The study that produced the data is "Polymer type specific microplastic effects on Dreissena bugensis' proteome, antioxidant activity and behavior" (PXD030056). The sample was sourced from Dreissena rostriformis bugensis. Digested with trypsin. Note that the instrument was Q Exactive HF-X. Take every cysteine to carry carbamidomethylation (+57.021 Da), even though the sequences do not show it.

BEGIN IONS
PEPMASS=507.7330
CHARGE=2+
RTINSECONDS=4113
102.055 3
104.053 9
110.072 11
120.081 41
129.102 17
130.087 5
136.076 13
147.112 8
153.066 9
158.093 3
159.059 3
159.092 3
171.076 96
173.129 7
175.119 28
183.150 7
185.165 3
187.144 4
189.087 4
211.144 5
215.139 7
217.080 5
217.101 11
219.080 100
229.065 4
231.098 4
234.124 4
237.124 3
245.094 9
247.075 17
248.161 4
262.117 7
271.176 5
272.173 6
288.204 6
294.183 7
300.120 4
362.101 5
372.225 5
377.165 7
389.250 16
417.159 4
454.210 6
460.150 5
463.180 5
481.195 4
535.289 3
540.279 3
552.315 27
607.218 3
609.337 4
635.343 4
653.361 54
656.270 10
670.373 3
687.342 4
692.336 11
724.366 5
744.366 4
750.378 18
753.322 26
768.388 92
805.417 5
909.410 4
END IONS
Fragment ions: y1 +R (175.119), y2 +I (288.204), y3 +T (389.250), y4 +Y (552.315), y5 +T (653.361), y6 +D (768.388), b2 +DM (247.075), b3 +D (362.101), y1-NH3 (158.093), y2-NH3 (271.176), y3-NH3 (372.225), y4-NH3 (535.289), y5-H2O (635.343), y6-H2O (750.378), b2-H2O (229.065), a2 (219.080), internal TI-CO (187.144), internal DT-CO (189.087), internal TI (215.139), internal DT (217.080), internal DTYT (481.195), imm. M (104.053), imm. Y (136.076)
Interpretation: DMDTYTIR [confident, 99%]
Chemical formula: C42H67N11O16S
Error: +2.6 ppm
Share of listed intensity explained: 53%
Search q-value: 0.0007
Source protein: methylmalonate-semialdehyde dehydrogenase (CoA acylating) (DPMN_094828, A0A9D4L5R8)
Order not fixed by the main ion series: D1-M2